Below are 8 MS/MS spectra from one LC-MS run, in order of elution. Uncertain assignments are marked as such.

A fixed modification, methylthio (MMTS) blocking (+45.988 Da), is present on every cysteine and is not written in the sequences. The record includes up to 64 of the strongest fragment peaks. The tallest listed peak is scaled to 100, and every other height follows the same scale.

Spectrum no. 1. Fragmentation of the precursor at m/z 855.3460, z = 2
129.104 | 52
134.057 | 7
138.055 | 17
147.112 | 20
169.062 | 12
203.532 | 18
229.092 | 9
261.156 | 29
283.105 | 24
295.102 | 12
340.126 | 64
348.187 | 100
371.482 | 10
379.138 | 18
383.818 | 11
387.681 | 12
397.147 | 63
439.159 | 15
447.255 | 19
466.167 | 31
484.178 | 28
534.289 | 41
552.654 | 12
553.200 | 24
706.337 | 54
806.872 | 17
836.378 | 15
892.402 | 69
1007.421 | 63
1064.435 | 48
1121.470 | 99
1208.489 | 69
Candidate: no reliable match

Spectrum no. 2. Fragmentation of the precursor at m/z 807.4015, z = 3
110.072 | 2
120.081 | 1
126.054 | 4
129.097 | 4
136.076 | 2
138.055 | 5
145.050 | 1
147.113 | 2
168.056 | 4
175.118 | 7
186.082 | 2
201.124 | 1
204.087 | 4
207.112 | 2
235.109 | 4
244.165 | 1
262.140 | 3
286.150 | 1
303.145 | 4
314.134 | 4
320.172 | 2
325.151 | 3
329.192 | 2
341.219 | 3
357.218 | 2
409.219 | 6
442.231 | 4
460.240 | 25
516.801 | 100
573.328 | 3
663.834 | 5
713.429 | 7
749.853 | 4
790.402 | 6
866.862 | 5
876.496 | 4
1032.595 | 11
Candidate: unassigned

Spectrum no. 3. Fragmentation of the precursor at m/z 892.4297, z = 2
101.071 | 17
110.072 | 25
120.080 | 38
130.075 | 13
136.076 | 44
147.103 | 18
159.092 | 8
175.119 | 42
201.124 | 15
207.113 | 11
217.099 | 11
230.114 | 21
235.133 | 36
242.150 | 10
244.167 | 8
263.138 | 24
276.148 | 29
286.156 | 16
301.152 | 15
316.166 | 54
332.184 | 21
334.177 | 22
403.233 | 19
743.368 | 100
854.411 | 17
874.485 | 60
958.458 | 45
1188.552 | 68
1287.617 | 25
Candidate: FSVYVTESQPDQAGQK (fairly confident)
Formula: C78H118N20O28
Theoretical neutral mass: 1782.8424 Da
Intensity explained: 61%
Peak annotations:
* 403.23 = y4
* 743.37 = y7
* 958.46 = y9
* 1188.55 = y11
* 1287.62 = y12
* 334.18 = b3
* 854.41 = y8-NH3
* 217.10 = b2-H2O
* 316.17 = b3-H2O
* 207.11 = a2
* 201.12 = internal VT
* 263.14 = internal VY
* 101.07 = immonium Q
* 120.08 = immonium F
* 136.08 = immonium Y

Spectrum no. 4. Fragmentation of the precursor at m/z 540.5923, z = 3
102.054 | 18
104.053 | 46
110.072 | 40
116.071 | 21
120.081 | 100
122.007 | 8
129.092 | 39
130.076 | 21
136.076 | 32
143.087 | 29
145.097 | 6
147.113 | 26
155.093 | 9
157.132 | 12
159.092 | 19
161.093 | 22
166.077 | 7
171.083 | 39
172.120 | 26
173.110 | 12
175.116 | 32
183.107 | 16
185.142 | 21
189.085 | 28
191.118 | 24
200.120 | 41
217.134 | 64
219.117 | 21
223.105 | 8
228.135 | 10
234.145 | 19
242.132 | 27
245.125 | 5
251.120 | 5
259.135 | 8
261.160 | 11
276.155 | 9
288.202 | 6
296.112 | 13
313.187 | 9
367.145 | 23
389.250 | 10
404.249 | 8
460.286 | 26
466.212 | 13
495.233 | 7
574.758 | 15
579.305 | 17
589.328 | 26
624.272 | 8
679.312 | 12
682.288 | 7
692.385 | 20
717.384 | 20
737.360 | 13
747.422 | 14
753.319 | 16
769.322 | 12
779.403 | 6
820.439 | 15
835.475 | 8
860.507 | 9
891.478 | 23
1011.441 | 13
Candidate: MIQVHELSCEGISK (leaning)
Peak annotations:
* 147.11 = y1
* 234.15 = y2
* 404.25 = y4
* 682.29 = y6
* 769.32 = y7
* 1011.44 = y9
* 574.76 = y10++
* 679.31 = y12-H2O++
* 217.13 = a2
* 102.05 = immonium E
* 104.05 = immonium M
* 110.07 = immonium H

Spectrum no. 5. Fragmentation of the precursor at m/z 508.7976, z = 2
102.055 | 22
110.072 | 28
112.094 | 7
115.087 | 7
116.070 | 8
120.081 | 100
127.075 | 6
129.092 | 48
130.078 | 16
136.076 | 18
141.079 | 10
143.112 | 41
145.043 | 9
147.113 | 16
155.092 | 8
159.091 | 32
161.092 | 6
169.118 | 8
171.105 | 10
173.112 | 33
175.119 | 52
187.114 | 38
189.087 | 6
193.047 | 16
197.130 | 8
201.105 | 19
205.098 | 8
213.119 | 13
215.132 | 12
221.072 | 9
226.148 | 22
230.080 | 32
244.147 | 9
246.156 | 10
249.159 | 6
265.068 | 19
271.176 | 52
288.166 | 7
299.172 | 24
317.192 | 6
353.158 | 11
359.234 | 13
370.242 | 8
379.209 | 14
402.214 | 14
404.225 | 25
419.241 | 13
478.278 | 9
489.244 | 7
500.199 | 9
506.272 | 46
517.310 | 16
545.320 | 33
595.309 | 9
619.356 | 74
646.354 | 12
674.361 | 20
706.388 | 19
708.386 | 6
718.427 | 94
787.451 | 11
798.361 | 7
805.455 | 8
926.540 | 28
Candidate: AGGIVISPFR (fairly confident)
Formula: C47H77N13O12
Theoretical neutral mass: 1015.5815 Da
Intensity explained: 36%
Peak annotations:
* 175.12 = y1
* 419.24 = y3
* 506.27 = y4
* 619.36 = y5
* 718.43 = y6
* 299.17 = b4
* 402.21 = y3-NH3
* 489.24 = y4-NH3
* 271.18 = a4
* 120.08 = immonium F

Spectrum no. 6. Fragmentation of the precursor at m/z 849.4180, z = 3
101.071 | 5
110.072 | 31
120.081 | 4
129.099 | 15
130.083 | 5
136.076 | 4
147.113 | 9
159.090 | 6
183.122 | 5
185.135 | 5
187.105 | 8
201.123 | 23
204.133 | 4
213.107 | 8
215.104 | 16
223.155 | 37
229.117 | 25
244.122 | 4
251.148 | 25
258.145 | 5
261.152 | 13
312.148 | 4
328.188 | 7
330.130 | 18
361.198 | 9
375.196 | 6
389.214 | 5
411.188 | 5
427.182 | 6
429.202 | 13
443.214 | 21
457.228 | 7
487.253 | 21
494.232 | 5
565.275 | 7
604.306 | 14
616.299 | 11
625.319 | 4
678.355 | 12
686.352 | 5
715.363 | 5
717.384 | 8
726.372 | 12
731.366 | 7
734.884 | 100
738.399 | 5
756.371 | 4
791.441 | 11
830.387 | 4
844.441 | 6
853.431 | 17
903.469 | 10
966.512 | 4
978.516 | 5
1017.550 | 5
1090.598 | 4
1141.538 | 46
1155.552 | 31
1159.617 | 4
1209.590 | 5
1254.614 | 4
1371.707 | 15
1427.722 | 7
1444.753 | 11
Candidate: no reliable match
A peptide near this m/z would explain some peaks: DLPPDTTLLDLQNNK, charge 2, m/z 848.94; its peaks: y1 147.11, b2 229.12, y3 375.20, y6 731.37, b8 853.43, b9 966.51, y12 1371.71

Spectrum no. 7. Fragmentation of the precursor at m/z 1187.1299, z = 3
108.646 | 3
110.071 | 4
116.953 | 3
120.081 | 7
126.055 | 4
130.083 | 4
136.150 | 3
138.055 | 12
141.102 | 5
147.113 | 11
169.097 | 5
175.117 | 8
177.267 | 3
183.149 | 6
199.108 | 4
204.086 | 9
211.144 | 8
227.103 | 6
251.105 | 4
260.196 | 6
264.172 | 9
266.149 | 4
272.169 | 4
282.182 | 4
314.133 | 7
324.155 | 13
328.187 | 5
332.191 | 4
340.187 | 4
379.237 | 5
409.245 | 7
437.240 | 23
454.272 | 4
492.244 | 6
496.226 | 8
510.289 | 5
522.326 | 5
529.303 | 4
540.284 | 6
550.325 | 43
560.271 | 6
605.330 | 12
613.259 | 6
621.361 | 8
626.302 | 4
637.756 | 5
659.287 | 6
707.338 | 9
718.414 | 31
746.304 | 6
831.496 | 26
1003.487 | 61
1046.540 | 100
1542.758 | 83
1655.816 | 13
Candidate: not identified

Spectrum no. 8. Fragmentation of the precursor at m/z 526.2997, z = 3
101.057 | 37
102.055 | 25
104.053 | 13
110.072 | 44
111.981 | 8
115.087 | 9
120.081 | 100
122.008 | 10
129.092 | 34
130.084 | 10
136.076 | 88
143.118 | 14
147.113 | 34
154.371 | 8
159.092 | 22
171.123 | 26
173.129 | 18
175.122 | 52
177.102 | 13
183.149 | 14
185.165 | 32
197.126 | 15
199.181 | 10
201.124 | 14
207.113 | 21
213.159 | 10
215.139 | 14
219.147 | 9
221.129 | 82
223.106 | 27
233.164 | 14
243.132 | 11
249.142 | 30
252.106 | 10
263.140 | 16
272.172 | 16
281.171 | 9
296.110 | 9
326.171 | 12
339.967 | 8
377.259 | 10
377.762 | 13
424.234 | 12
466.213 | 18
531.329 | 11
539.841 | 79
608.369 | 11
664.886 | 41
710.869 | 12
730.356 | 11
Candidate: TFSYPLDLVLRPR (fairly confident)
Formula: C74H117N19O19
Theoretical neutral mass: 1575.8773 Da
Intensity explained: 41%
Peak annotations:
* 272.17 = y2
* 377.26 = y6++
* 539.84 = y9++
* 664.89 = y11++
* 531.33 = y9-NH3++
* 221.13 = a2
* 185.17 = internal LV-CO
* 213.16 = internal LV
* 326.17 = internal PLD
* 120.08 = immonium F
* 136.08 = immonium Y

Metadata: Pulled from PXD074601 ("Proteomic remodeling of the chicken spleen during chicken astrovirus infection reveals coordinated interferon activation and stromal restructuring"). The sample originates from Gallus gallus. Spleen homogenized in SDS buffer, FASP digestion with trypsin/LysC after TCEP reduction and MMTS alkylation; nanoAcquity UPLC RP-18 160 min gradient, Q Exactive, data-dependent top-12 MS/MS, label-free quantification. Experimental condition: strain: specific-pathogen-free White Leghorn; material: spleen; time: 4 days post-infection. Digestion protease: trypsin. Mass spectrometer: Q Exactive.